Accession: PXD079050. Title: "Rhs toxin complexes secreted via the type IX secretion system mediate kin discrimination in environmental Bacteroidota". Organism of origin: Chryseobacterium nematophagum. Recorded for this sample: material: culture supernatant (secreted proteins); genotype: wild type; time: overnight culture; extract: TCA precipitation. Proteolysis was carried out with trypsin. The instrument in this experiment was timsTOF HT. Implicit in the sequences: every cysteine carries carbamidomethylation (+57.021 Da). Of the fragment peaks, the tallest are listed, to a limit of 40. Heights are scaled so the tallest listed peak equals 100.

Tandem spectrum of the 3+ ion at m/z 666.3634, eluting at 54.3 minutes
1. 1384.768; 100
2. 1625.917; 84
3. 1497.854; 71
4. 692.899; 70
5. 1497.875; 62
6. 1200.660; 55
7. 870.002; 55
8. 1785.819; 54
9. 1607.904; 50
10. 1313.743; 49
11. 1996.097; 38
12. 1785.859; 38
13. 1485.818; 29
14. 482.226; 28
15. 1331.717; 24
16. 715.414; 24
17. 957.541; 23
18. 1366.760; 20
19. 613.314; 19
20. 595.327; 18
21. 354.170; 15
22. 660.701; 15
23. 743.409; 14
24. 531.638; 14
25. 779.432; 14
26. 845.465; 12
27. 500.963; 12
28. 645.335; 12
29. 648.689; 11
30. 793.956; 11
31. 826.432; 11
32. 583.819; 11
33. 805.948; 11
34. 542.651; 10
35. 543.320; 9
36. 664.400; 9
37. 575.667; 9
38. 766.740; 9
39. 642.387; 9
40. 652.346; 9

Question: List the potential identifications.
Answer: EEIQLAIDKIENNINKI
Reliability: highly likely, 90%

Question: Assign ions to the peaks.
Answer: 354.170 [b3-H2O]; 482.226 [b4-H2O]; 543.320 [y9++]; 613.314 [b5]; 660.701 [precursor-NH3+++]; 692.899 [y12++]; 715.414 [y6]; 779.432 [b7-H2O]; 826.432 [y7-H2O]; 870.002 [y15++]; 957.541 [y8]; 1200.660 [y10]; 1313.743 [y11]; 1366.760 [y12-H2O]; 1384.768 [y12]; 1497.854 [y13]; 1607.904 [y14-H2O]; 1625.917 [y14]

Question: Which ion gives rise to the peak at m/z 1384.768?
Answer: Ion y12 is the peak at m/z 1384.768: the last 12 residues (AIDKIENNINKI), charge 1+.

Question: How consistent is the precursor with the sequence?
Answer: Referenced to the computed m/z of 666.3686, the error is -7.9 ppm.

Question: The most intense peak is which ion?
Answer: m/z 1384.768 represents y12, namely the last 12 residues (AIDKIENNINKI), charge 1+.

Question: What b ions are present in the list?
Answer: b5.